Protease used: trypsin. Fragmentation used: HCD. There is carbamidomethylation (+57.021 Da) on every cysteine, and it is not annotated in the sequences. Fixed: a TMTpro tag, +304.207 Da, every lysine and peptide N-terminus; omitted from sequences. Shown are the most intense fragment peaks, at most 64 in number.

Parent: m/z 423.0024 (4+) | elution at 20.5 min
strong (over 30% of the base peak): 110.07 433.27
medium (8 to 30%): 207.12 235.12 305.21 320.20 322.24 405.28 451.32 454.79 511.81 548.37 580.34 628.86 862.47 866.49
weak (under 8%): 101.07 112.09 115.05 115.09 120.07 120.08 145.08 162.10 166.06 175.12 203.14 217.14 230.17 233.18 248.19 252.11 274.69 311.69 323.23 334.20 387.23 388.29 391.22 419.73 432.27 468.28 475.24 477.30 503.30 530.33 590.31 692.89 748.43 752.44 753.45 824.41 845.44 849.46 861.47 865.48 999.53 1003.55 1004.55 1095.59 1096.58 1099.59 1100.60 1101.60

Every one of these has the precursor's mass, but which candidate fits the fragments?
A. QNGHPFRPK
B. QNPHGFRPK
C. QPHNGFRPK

Candidate C, QPHNGFRPK.

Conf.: 99%
Peak identities: 101.07 Imm-Q, 110.07 Imm-H, 112.09 Imm-R-NH3, 120.08 Imm-F, 207.12 internal PH-CO, 235.12 internal PH, 252.11 internal HN, 274.69 y2^2, 305.21 whole tag, 334.20 b3^2, 387.23 y7^3, 391.22 b4^2, 405.28 a1, 419.73 b5^2, 433.27 b1, 451.32 y1, 454.79 y5^2, 475.24 internal NGFR, 503.30 y6-NH3^2, 511.81 y6^2, 530.33 b2, 548.37 y2, 580.34 y7^2, 628.86 y8^2